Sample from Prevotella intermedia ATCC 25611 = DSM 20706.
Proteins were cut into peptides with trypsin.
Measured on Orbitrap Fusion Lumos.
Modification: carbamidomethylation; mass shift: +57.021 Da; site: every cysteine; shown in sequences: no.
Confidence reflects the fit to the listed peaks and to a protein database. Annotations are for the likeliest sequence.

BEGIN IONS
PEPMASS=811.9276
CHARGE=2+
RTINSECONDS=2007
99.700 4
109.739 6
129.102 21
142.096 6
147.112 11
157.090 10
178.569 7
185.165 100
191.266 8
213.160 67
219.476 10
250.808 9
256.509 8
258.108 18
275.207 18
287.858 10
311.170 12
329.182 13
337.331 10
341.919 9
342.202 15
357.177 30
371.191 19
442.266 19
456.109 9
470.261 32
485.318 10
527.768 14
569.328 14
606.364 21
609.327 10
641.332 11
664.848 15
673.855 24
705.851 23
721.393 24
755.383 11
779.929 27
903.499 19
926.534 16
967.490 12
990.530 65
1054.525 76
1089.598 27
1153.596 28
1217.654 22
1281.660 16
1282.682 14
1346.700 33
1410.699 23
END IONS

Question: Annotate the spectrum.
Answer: 147.112 = y1 +K; 275.207 = y2 +K; 606.364 = y5 +M[Oxidation]AL; 721.393 = y6 +D; 967.490 = y8 +M[Oxidation]V; 1054.525 = y9 +S; 527.768 = y9^2; 1153.596 = y10 +V; 1281.660 = y12 +GA; 641.332 = y12^2; 1410.699 = y13 +E; 705.851 = y13^2; 755.383 = y14^2 +V; 213.160 = b2 +IV; 342.202 = b3 +E; 470.261 = b5 +GA; 569.328 = b6 +V; 129.102 = y1-H2O; 903.499 = y8-CH4SO; 990.530 = y9-CH4SO; 1089.598 = y10-CH4SO; 1217.654 = y12-CH4SO; 609.327 = y12-CH4SO^2; 1346.700 = y13-CH4SO; 673.855 = y13-CH4SO^2; 185.165 = a2; 442.266 = a5; 779.929 = parent-CH4SO^2; 258.108 = internal EGA; 357.177 = internal VEGA

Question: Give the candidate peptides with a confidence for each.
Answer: IVEGAVSM[Oxidation]VDM[Oxidation]ALKK
Conf.: 0.99

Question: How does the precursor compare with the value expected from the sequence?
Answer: Calculated m/z 811.9282 implies an error of -0.8 ppm.

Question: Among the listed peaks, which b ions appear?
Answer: b2, b3, b5 and b6.

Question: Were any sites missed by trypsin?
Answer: 1 (after K14).